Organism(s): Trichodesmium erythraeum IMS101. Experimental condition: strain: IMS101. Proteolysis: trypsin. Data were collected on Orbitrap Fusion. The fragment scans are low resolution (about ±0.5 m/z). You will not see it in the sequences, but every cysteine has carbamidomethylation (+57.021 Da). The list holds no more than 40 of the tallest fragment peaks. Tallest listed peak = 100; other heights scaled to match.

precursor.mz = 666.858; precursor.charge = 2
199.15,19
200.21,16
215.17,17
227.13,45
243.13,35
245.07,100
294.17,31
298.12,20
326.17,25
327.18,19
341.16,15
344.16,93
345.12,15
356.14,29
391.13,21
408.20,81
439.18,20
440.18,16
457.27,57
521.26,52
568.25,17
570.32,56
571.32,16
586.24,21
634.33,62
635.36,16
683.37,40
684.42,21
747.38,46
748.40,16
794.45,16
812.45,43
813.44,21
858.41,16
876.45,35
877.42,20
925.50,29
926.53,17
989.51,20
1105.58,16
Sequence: EDVLEILLNM[+15.9949]K
Confidence: secure
Other possibilities: none found
Formula: C58H101N13O20S | Calculated monoisotopic mass: 1331.7007 Da | Organism: Trichodesmium erythraeum | Stretches of unproven order: E1-D2, M10-K11
Peak annotations: {"b2-H2O": 227.13, "b2": 245.07, "y2": 294.17, "b3-H2O": 326.17, "b3": 344.16, "y3-NH3": 391.13, "y3": 408.20, "b4-H2O": 439.18, "b4": 457.27, "y4": 521.26, "b5-H2O": 568.25, "b5": 586.24, "y5": 634.33, "y5 M+1": 635.36, "y6": 747.38, "y6 M+1": 748.40, "b7-H2O": 794.45, "b7": 812.45, "b7 M+1": 813.44, "y7-H2O": 858.41, "y7": 876.45, "y7 M+1": 877.42, "b8": 925.50, "b8 M+1": 926.53, "y8": 989.51}